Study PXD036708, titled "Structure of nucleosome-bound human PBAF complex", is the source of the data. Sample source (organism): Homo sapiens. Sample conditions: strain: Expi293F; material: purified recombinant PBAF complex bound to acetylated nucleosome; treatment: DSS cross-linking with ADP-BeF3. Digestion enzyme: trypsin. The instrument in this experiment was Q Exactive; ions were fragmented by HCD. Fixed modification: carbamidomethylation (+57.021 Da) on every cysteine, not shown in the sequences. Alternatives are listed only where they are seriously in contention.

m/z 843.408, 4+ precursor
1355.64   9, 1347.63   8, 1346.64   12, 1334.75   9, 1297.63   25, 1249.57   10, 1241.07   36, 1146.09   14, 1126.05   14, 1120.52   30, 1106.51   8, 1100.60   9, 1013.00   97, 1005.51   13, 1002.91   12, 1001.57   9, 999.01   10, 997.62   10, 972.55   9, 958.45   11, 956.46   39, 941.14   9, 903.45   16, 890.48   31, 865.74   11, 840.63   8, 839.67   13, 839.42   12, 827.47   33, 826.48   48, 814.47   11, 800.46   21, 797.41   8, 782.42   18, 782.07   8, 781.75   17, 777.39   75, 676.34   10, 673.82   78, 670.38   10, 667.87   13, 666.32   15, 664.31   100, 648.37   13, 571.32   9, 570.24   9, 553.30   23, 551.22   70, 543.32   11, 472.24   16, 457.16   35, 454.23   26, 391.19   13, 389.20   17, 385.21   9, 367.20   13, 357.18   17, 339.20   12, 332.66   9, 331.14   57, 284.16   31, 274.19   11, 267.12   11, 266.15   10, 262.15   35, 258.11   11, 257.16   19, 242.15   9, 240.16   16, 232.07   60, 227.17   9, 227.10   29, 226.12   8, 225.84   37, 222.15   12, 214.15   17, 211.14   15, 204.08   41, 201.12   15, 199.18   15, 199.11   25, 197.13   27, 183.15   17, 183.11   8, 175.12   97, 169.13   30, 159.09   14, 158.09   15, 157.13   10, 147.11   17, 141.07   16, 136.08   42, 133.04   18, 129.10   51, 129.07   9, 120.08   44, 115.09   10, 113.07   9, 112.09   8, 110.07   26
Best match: CAVLSFKDFLSCRPTEIPEN(deam)DILLCESR
Confidence in the match: high, 98%
Modifications: deamidation on N20
Elemental formula: C145H232N38O48S3
Bonds covered: 14 of 27
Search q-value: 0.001
Neutral mass: 3369.603 Da
Stretches of unproven order: C1-A2, L4-E16
Ion assignments:
ion	m/z
Imm-R-NH3	112.09
Imm-F	120.08
a_1	133.04
y_1-NH3	158.09
y_1	175.12
LS-H2O internal	183.11
IP-CO internal	183.15
PT internal	199.11
IL-CO internal	199.18
LS internal	201.12
a_2	204.08
IP internal	211.14
PE internal	227.10
IL internal	227.17
b_2	232.07
y_2	262.15
b_3	331.14
y_5++	332.66
y_6++	389.20
y_3	391.19
PEN(deam)D internal	457.16
y_4	551.22
PEN(deam)DI internal	570.24
y_5	664.31
y_11++	673.82
y_6	777.39
y_7	890.48
b_16++	956.46
y_8	1005.51
b_17++	1013.00
y_9	1120.52
b_19++	1126.05
b_21++	1241.07
y_10	1249.57
b_22++	1297.63